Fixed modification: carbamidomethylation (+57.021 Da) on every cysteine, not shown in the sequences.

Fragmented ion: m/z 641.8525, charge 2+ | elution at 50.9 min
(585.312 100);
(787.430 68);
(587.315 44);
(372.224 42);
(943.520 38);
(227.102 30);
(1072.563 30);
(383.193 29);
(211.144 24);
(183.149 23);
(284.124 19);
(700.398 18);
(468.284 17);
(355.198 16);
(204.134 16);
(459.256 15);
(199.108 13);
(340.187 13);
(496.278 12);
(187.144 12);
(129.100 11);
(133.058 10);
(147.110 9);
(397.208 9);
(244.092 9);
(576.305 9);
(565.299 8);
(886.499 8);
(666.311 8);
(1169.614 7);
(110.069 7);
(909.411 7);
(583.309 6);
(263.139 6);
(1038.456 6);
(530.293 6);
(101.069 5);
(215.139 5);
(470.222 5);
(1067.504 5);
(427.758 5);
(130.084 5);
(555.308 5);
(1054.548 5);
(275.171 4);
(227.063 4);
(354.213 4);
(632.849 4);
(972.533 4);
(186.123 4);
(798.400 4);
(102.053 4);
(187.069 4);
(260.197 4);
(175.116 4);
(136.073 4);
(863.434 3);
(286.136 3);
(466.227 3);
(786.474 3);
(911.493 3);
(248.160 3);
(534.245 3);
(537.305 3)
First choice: LPEGVSIGASPAGK
Certainty: 0.99
Molecular formula: C56H95N15O19
Calculated monoisotopic mass: 1281.6929 Da
Error: -1.9 ppm
Observed mass: 1281.690 Da
Residues whose order the peaks leave open: none
What each peak is: 130.084 is y1-NH3, 147.110 is y1, 183.149 is a2, 186.123 is y2-H2O, 199.108 is int PE-CO, 204.134 is y2, 211.144 is b2, 227.102 is int PE, 275.171 is y3, 284.124 is int PEG, 340.187 is b3, 354.213 is y4-H2O, 355.198 is y4-NH3, 372.224 is y4, 383.193 is int PEGV, 397.208 is b4, 459.256 is y5, 468.284 is a5, 470.222 is int PEGVS, 496.278 is b5, 530.293 is y6, 565.299 is b6-H2O, 576.305 is y13-H2O++, 583.309 is b6, 585.312 is y13++, 587.315 is y7, 632.849 is parent-H2O++, 700.398 is y8, 787.430 is y9, 886.499 is y10, 943.520 is y11, 1054.548 is y12-H2O, 1072.563 is y12, 1169.614 is y13

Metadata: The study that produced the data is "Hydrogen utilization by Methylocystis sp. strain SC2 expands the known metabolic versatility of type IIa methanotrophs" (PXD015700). Organism(s): Methylocystis hydrogenophila. Recorded for this sample: strain: SC2; material: cells. The peptides come from proteins digested with trypsin. MS instrument: Q Exactive.